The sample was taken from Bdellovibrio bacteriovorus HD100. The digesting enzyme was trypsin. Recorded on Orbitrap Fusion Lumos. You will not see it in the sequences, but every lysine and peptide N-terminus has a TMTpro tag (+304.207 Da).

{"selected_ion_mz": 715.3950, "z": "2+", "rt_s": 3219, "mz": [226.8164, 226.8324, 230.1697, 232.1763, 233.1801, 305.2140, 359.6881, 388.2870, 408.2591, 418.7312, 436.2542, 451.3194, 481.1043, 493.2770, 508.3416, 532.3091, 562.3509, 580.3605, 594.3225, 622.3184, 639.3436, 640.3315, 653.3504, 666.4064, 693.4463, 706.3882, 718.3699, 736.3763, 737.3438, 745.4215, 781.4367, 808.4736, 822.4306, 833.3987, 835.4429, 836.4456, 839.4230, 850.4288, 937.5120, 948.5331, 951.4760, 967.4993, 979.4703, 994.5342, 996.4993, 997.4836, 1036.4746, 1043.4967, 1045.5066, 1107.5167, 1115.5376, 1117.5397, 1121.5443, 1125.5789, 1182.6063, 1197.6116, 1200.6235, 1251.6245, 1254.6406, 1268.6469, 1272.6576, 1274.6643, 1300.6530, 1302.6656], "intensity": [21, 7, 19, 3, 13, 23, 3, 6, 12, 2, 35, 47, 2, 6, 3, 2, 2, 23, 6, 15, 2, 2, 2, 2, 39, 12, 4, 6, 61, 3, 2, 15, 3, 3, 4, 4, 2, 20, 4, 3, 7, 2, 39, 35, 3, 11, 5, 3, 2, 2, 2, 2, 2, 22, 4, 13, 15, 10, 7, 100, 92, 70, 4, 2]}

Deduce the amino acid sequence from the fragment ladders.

At charge 2+, a precursor m/z of 715.3950 gives a neutral mass of 1428.775 Da.

y series (read from the C-terminus; start 19.018, water plus a proton):
y1 451.3194: +432.3016 = K(+304.21)
y2 580.3605: +129.0411 = E
y3 693.4463: +113.0858 = L/I
y4 808.4736: +115.0273 = D
y5 937.5120: +129.0384 = E
y6 994.5342: +57.0222 = G
MH+ minus the last y ion: 435.25 = M with the terminal +304.21

In the b series, reading runs from the N-terminus and begins at a proton (1.007):
b1 436.2542: +435.2469 = M with the terminal +304.21
b2 493.2770: +57.0228 = G
b3 622.3184: +129.0414 = E
b4 737.3438: +115.0254 = D
b5 850.4288: +113.0850 = L/I
b6 979.4703: +129.0415 = E
Subtracting water and the last b ion from MH+: 432.30 = K(+304.21)

For the matched peptide, MGEDLEK, the calculated mass is 1428.778 Da. The ladders do not distinguish L from I.

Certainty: 0.99
Explained peaks: cleaved tag = 305.2140, a1 = 408.2591, b1 = 436.2542, y1 = 451.3194, b2 = 493.2770, y2-H2O = 562.3509, y2 = 580.3605, a3 = 594.3225, b3 = 622.3184, y3 = 693.4463, precursor-H2O++ = 706.3882, b4 = 737.3438, y4 = 808.4736, a5 = 822.4306, b5 = 850.4288, y5 = 937.5120, a6 = 951.4760, b6 = 979.4703, y6 = 994.5342